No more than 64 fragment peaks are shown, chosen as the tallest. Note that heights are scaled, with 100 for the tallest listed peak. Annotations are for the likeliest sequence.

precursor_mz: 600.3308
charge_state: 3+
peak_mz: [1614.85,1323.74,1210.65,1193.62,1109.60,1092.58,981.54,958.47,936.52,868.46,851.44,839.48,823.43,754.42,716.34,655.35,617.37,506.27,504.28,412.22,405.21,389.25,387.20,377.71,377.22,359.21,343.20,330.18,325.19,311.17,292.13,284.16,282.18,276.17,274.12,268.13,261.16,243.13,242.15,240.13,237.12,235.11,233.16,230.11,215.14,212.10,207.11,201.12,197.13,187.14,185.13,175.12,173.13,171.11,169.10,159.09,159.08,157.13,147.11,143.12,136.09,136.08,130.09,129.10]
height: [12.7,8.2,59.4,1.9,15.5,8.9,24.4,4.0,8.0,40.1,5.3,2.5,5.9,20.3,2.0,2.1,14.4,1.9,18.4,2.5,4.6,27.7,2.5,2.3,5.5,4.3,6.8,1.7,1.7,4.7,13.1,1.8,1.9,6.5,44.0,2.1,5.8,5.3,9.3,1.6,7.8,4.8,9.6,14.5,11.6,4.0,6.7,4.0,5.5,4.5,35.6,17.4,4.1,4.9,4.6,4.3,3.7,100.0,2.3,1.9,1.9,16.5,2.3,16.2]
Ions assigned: 175.12 = y1+ +R; 276.17 = y2+ +T; 389.25 = y3+ +L; 504.28 = y4+ +D; 617.37 = y5+ +I; 754.42 = y6+ +H; 377.71 = y6++; 868.46 = y7+ +N; 981.54 = y8+ +I; 1109.60 = y9+ +Q; 1210.65 = y10+ +T; 1323.74 = y11+ +I; 1614.85 = y14+ +GSF; 185.13 = b2+ +AL; 242.15 = b3+ +G; 851.44 = y7-NH3+; 1092.58 = y9-NH3+; 1193.62 = y10-NH3+; 311.17 = b4-H2O+; 157.13 = a2+; 143.12 = internal LG-CO; 171.11 = internal LG; 187.14 = internal IT-CO; 197.13 = internal IT-H2O; 207.11 = internal SF-CO; 212.10 = internal TQ-H2O; 215.14 = internal IT; 230.11 = internal TQ; 233.16 = internal FI-CO; 235.11 = internal SF; 261.16 = internal FI; 274.12 = internal GSF-H2O; 292.13 = internal GSF; 325.19 = internal ITQ-H2O; 343.20 = internal ITQ; 405.21 = internal LGSF
Rank 1: ALGSFITQINHIDLTR 99%
PTMs: none; Formula: C80H131N23O24; Monoisotopic mass: 1797.9737 Da; Mass error: -1.8 ppm; Neutral mass: 1797.971 Da

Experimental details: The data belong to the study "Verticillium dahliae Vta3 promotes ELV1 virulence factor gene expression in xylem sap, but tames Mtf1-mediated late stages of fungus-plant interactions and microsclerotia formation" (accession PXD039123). Sample source (organism): Verticillium dahliae JR2. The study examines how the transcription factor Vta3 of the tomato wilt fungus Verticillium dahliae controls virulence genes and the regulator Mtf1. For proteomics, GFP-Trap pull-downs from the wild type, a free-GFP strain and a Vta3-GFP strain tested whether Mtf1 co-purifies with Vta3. Sample details: strain: JR2; material: mycelium; medium: potato dextrose medium; time: 5 days growth; extract: GFP-Trap pull-down eluate. The proteins had been digested by trypsin. The peptides were measured on Q Exactive HF. Fragment m/z values are singly charged equivalents where a charge could be assigned, and as recorded otherwise.